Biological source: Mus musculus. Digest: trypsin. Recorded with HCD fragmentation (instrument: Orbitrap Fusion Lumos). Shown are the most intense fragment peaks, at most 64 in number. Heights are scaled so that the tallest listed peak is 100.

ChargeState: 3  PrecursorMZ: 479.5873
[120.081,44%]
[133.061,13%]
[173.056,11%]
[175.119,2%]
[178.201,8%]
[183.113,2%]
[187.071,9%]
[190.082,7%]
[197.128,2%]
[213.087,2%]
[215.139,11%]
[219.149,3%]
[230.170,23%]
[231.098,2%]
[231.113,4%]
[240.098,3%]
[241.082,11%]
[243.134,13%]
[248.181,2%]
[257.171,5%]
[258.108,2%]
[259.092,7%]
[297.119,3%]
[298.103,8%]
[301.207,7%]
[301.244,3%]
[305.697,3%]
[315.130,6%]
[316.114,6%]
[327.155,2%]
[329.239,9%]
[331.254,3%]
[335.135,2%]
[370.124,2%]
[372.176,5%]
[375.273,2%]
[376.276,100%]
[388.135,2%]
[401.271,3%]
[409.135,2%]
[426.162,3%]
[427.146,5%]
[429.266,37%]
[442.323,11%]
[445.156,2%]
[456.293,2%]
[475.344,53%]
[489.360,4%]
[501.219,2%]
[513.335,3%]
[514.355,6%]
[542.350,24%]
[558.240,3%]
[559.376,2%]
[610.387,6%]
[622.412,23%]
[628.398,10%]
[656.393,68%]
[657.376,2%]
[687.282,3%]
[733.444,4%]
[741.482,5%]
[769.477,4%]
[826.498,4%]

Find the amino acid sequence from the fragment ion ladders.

A precursor at m/z 479.5873 with charge 3+ means a neutral mass of 1435.740 Da.

y ions in order from the C-terminus, measured from water plus a proton (19.018):
y1 376.276: +357.258 = K(+229.16)
y2 475.344: +99.068 = V
y3 622.412: +147.068 = F
Beyond the last y ion, up to the whole peptide (MH+): 814.34 = a gap, left open

Reading from the N-terminal end, the b series starts at a proton (1.007):
b2 243.134: +242.127 = a gap that fits E + L/I (order open)
b3 372.176: +129.042 = E
b4 501.219: +129.043 = E
b5 558.240: +57.021 = G
b6 687.282: +129.042 = E

Between the cleavages of b 687.282 and y 622.412, by the precursor mass: 128.06 = Q

Partial sequence: [242.127]EEGEQFVK(tmt).

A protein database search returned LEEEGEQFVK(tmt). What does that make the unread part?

242.127: LE, 242.127 by calculation
Calculated mass 1435.740 Da; observed 1435.740 Da.

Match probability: 99%
Fragment annotation: 120.081: immonium F | 187.071: internal EG | 215.139: a2 | 230.170: cleaved tag | 231.098: internal EE-28 | 240.098: internal EQ-18 | 241.082: internal EE-18 | 243.134: b2 | 258.108: internal EQ | 259.092: internal EE | 297.119: internal GEQ-18 | 298.103: internal EEG-18 | 315.130: internal GEQ | 316.114: internal EEG | 370.124: internal EEE-18 | 372.176: b3 | 376.276: y1 | 388.135: internal EEE | 445.156: internal EEEG | 475.344: y2 | 501.219: b4 | 558.240: b5 | 622.412: y3 | 687.282: b6 | 733.444: y4-17